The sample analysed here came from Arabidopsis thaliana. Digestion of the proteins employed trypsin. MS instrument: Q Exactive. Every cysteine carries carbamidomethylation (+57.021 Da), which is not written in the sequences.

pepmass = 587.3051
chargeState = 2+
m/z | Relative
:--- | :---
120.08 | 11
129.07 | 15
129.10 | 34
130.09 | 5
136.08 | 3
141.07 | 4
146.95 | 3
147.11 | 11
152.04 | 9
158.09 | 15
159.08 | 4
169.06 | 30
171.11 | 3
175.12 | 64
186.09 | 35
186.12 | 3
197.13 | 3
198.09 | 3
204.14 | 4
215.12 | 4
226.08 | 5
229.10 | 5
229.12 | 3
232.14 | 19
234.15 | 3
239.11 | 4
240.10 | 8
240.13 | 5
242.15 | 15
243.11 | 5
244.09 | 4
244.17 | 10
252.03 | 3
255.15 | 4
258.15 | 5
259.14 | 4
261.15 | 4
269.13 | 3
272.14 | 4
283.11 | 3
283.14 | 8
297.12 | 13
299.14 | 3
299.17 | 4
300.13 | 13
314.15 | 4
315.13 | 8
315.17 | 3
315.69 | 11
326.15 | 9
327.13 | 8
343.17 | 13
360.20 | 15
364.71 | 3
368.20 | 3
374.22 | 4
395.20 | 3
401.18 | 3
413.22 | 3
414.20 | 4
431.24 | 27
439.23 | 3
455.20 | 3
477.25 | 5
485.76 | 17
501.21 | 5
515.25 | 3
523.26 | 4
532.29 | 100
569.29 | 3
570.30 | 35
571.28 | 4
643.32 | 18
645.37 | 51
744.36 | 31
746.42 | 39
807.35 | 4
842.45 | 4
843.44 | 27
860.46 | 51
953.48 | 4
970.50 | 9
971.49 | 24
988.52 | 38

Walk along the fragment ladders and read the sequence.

The 2+ precursor ion, m/z 587.3051, has neutral mass 1172.596 Da.

Starting from water plus a proton (19.018), the y series reads from the C-terminus:
y1 175.12: +156.10 = R
y2 232.14: +57.02 = G
y3 360.20: +128.06 = Q
y4 431.24: +71.04 = A
y5 532.29: +101.05 = T
y6 645.37: +113.08 = L/I
y7 746.42: +101.05 = T
y8 860.46: +114.04 = N
y9 988.52: +128.06 = Q
Between the last y ion and the whole peptide (MH+): 185.08 = perhaps A + N, or G + Q (order unknown)

From a start of one proton (1.007), the b ions read from the N-terminal end:
b2 186.09: +185.08 = perhaps A + N, or G + Q (order unknown)
b3 314.15: +128.06 = Q

Together the steps give <185.08>QNTLTAQGR, with each open stretch written as its mass. I and L are not distinguished.

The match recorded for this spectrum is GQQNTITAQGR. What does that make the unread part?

185.08 Da is GQ, whose residues add up to 185.080.
The peptide's calculated mass is 1172.590 Da.

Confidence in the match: 0.99
Fragment annotation:
175.12 y(1) +R
232.14 y(2) +G
360.20 y(3) +Q
431.24 y(4) +A
532.29 y(5) +T
645.37 y(6) +I
746.42 y(7) +T
860.46 y(8) +N
988.52 y(9) +Q
186.09 b(2) +GQ
314.15 b(3) +Q
215.12 y(2)-NH3
364.71 y(7)-H2O²⁺
842.45 y(8)-H2O
843.44 y(8)-NH3
971.49 y(9)-NH3
485.76 y(9)-H2O²⁺
169.06 b(2)-NH3
297.12 b(3)-NH3
158.09 a(2)
243.11 internal QN